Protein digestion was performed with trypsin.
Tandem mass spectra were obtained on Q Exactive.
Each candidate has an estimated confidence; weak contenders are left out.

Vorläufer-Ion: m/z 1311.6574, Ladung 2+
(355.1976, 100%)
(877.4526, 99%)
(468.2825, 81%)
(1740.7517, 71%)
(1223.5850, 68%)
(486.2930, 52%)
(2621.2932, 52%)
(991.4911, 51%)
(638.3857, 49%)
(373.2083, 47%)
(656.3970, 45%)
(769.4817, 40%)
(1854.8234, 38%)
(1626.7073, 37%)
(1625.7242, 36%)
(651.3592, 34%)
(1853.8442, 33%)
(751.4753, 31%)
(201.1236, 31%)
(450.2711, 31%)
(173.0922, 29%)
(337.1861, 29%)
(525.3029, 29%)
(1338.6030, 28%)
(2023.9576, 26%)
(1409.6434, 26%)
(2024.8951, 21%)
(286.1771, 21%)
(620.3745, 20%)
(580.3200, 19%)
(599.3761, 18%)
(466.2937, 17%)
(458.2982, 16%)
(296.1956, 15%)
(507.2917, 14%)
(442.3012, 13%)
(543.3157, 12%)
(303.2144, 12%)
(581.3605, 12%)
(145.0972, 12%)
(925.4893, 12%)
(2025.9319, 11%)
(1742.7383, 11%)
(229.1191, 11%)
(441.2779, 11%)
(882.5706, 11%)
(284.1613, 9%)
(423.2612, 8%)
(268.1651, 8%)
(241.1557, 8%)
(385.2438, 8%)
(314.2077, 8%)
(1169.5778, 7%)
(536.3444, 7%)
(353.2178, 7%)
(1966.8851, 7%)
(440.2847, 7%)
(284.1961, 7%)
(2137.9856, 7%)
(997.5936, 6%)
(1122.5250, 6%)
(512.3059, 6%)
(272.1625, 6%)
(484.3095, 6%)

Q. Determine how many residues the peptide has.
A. Residue count: 24.

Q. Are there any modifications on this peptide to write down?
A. No, there is none to report.

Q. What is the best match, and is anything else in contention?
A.
1) TAISLLGLLDSEADTMNPEANYRK, 99%

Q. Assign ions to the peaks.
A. {"145.10": "a2", "173.09": "b2", "201.12": "internal IS", "229.12": "internal LD", "268.17": "b3-H2O", "272.16": "internal AIS", "284.20": "internal LLG", "286.18": "b3", "296.20": "internal ISL-H2O", "303.21": "y2", "314.21": "internal ISL", "355.20": "b4-H2O", "373.21": "b4", "385.24": "internal AISL", "458.30": "a5", "468.28": "b5-H2O", "486.29": "b5", "580.32": "y4", "581.36": "b6-H2O", "599.38": "b6", "638.39": "b7-H2O", "651.36": "y5", "656.40": "b7", "751.48": "b8-H2O", "769.48": "b8", "877.45": "y7", "882.57": "b9", "991.49": "y8", "997.59": "b10", "1223.59": "y10", "1338.60": "y11", "1409.64": "y12", "1625.72": "y14", "1740.75": "y15", "1853.84": "y16", "2023.96": "y18"}

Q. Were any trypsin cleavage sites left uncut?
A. Yes, 1; the enzyme did not cut after R23.

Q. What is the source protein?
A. Citrate synthase 2 (citZ, P39120), residues 96 to 119.

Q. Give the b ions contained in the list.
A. b2, b3, b4, b5, b6, b7, b8, b9 and b10.